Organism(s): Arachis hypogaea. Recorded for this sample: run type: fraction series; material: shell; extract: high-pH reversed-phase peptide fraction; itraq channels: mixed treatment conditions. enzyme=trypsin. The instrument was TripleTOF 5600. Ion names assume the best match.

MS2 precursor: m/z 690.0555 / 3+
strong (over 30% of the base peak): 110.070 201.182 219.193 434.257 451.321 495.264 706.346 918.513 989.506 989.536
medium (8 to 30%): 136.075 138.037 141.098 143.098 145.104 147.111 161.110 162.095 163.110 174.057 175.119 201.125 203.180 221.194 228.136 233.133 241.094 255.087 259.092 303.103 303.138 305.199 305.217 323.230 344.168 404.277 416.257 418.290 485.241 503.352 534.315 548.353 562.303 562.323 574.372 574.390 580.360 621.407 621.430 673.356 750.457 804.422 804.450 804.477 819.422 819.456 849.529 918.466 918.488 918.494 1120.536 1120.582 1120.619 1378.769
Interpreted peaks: 451.321 (y1 +K(itraq8)), 621.430 (y3 +GI), 750.457 (y4 +E), 849.529 (y5 +V), 434.257 (b1 +(itraq8)-E), 562.323 (b2 +Q), 804.450 (b4 +EL), 918.488 (b5 +N), 989.506 (b6 +A), 1120.582 (b7 +M), 673.356 (b3-H2O), 534.315 (a2), 485.241 (QELN internal), 305.217 (tag ion)
Suggested sequence: (itraq8)-EQELNAMVVEGIK(itraq8)
Confidence: confident, 99%
Mods: an iTRAQ 8-plex tag on the N-terminus and an iTRAQ 8-plex tag on K13
Molecular formula: C76[13C]14H154N22[15N]2O28S
Calculated monoisotopic mass: 2067.1496 Da
Bonds covered: 10 of 12
Species: Arachis hypogaea
Measured neutral mass: 2067.145 Da